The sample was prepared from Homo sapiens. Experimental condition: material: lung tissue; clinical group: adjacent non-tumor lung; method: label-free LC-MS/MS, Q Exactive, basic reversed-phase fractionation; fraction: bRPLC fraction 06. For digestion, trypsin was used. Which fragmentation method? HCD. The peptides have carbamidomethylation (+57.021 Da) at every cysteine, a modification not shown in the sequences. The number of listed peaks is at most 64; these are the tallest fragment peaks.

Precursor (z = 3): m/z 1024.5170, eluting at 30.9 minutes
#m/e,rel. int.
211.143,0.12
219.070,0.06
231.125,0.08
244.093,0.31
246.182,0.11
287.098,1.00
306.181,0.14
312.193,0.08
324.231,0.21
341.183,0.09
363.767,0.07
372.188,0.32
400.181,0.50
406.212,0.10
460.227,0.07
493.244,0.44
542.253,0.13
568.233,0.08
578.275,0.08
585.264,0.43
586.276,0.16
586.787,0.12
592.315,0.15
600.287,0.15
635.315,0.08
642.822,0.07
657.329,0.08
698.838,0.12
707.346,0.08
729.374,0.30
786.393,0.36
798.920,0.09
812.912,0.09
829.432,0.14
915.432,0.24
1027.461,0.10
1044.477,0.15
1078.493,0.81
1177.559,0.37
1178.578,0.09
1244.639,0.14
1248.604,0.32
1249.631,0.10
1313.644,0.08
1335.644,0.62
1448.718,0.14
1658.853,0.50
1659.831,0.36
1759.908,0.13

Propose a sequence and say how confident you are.
[Carbamyl]-GADINAPDKHHITPLLSAVYEGHVSCVK
Probability correct: 99%

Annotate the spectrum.
  211.143 PL internal
  246.182 y2
  287.098 b3
  312.193 ITP internal
  324.231 PLL internal
  341.183 PDK internal
  372.188 a4
  400.181 b4
  406.212 y3
  493.244 y4
  568.233 b6-NH3
  585.264 b6
  592.315 y5
  600.287 b11 2+
  698.838 b13-NH3 2+
  707.346 b13 2+
  729.374 y6
  786.393 y7
  915.432 y8
  1044.477 b10-H2O
  1078.493 y9
  1177.559 y10
  1248.604 y11
  1335.644 y12
  1448.718 y13
  1658.853 y15
  1759.908 y16